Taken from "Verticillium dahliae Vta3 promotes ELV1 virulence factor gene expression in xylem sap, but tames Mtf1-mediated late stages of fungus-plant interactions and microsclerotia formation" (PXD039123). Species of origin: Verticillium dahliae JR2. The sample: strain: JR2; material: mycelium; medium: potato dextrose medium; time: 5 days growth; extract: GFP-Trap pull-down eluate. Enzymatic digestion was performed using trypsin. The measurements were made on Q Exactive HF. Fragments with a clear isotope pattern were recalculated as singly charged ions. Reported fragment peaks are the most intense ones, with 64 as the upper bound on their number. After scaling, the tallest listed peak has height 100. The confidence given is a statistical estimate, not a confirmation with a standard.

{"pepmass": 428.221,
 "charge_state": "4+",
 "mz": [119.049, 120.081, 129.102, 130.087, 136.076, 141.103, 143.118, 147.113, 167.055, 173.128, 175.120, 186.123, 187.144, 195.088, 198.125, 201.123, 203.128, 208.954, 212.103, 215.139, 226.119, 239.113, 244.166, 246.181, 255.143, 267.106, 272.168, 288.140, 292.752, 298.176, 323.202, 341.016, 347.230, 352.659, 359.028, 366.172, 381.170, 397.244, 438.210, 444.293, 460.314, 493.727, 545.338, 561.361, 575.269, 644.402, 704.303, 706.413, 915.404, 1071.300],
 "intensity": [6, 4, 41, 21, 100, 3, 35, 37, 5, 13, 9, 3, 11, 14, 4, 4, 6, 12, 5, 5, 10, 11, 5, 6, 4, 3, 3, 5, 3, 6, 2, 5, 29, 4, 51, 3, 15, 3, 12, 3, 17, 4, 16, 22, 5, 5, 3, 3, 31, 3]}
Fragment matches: 129.102 is y1-H2O, 130.087 is y1-NH3, 136.076 is imm(Y), 147.113 is y1, 173.128 is TV-CO internal, 187.144 is TI-CO internal, 195.088 is b2, 201.123 is TV internal, 212.103 is GPG internal, 215.139 is TI internal, 226.119 is PGA internal, 246.181 is y2, 288.140 is b6++, 347.230 is y3, 352.659 is b7++, 381.170 is b8++, 438.210 is b5, 460.314 is y4, 493.727 is b11++, 561.361 is y5, 575.269 is b6, 706.413 is y6-H2O, 915.404 is b10
Possible peptides:
1. HGATAHEGPGAYTITVK (confidence 99%)
Theoretical neutral mass: 1708.8533 Da
Bonds covered: 12 of 16
Measured neutral mass: 1708.855 Da